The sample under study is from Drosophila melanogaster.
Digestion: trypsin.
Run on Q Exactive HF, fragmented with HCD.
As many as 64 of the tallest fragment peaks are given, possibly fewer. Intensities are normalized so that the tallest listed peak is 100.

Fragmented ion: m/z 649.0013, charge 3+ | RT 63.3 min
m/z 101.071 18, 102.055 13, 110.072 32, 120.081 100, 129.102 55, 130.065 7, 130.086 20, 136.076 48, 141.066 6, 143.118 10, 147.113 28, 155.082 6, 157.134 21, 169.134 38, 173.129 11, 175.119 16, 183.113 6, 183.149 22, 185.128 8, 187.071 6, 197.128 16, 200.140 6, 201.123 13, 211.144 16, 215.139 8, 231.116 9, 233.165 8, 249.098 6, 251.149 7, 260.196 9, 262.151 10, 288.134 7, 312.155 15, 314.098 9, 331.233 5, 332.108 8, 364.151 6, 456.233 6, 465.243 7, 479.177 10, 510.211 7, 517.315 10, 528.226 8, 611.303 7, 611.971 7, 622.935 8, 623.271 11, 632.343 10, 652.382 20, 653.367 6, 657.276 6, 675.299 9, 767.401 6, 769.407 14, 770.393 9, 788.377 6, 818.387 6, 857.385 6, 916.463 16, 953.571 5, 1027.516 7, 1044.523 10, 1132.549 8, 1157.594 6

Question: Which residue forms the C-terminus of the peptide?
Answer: Lysine (K).

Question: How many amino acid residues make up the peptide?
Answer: Number of residues: 16.

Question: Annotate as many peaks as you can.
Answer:
mz,ion
101.071,immonium Q
102.055,immonium E
110.072,immonium H
120.081,immonium F
129.102,y1-H2O
130.086,y1-NH3
147.113,y1
183.149,a2
211.144,b2
260.196,y2
312.155,PVD internal
314.098,DSE-H2O internal
331.233,y3
332.108,DSE internal
364.151,SEF internal
479.177,DSEF internal
510.211,HDWA internal
517.315,y4
528.226,PVDSE internal
611.303,y15+++
632.343,y5
675.299,PVDSEF internal
769.407,y6
788.377,b7
818.387,y13++
916.463,y7
1027.516,y8-NH3
1044.523,y8
1157.594,y9

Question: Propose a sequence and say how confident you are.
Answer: LPVDSEFIQFHDWAIK, 99%